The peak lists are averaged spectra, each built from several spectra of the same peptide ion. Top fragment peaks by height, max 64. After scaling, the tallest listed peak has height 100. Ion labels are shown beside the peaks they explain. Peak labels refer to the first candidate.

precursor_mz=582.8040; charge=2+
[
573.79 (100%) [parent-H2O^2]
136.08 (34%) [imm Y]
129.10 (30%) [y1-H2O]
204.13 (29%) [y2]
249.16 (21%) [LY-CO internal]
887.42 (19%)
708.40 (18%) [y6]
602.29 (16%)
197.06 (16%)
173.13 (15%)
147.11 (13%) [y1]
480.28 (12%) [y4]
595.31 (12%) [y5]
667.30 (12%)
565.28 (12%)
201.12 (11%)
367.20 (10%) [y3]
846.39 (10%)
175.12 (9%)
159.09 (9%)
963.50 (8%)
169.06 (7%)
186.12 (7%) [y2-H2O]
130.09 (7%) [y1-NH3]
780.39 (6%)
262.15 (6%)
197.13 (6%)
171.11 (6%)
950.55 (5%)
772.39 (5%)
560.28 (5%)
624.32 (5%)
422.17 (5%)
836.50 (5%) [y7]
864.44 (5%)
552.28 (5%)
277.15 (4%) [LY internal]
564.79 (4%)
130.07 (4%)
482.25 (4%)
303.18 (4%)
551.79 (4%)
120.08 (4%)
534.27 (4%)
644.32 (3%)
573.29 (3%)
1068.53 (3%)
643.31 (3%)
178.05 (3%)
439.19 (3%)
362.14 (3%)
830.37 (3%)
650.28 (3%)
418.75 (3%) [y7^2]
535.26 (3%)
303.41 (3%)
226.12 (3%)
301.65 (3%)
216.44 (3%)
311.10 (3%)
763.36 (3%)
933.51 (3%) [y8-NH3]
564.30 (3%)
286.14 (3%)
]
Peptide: (+43.01)-NGNKLDLYGK (0.99)
Mods: carbamylation on the N-terminus
Formula: C50H81N15O17
Intensity explained: 52%
Order not fixed by the main ion series: N1-N3

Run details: The sample material stems from Escherichia coli. How were the ions fragmented? By HCD.